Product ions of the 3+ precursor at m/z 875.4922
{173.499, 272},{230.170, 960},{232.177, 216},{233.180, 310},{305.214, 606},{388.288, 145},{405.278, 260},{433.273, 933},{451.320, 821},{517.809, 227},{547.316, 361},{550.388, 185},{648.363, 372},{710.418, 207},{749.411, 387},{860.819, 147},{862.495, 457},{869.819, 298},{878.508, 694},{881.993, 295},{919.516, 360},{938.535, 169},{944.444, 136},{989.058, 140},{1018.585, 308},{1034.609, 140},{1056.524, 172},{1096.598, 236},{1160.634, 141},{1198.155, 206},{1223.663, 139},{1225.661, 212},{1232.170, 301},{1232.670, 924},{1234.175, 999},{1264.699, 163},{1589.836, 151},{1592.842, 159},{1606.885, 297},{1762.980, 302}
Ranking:
1. [TMTpro]-QNTTLGVTQLTERPAC[Carbamidomethyl]VK[TMTpro], probability 99%
Modified residues: a TMTpro tag on the N-terminus, carbamidomethylation on C16 and a TMTpro tag on K18; Elemental formula: C100[13C]14H196N28[15N]4O35S
Marked peaks: 451.320 y1; 550.388 y2; 710.418 y3; 878.508 y5; 1034.609 y6; 517.809 y6²⁺; 1264.699 y8; 1606.885 y11; 1762.980 y13; 881.993 y13²⁺; 938.535 y14²⁺; 989.058 y15²⁺; 1096.598 y17²⁺; 433.273 b1; 547.316 b2; 648.363 b3; 749.411 b4; 862.495 b5; 919.516 b6; 1018.585 b7; 405.278 a1; 869.819 parent-NH3³⁺; 305.214 whole tag

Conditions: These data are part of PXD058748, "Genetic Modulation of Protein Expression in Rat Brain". The sample was sourced from Rattus norvegicus. Conditions of this sample: material: whole brain. Cleaved with trypsin. Spectra were acquired by HCD fragmentation; the instrument was Orbitrap Fusion.